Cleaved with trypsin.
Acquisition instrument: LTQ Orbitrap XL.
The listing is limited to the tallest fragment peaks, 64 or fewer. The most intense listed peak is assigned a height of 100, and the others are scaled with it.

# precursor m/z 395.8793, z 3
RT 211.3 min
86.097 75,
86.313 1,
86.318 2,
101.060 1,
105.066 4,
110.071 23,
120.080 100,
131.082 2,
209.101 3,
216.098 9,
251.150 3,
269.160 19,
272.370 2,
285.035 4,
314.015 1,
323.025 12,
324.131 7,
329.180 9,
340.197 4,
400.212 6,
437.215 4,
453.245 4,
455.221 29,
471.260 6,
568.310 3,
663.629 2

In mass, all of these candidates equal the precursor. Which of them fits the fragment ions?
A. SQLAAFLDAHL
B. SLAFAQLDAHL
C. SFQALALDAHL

Candidate A. Matched b and y ions per candidate: 8 for A, 4 for B and 4 for C.

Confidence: fairly confident
Competing matches: SQLAAFLDAHI - doubtful
Ions assigned under the best match: immonium F (120.080), immonium L/I (86.097), y4 (455.221), immonium H (110.071), y2 (269.160), b2 (216.098), b3 (329.180), internal DAH (324.131), b5 (471.260), b4 (400.212), y3 (340.197), y4-H2O (437.215), b5-H2O (453.245), y2-H2O (251.150), y5 (568.310), internal AH (209.101)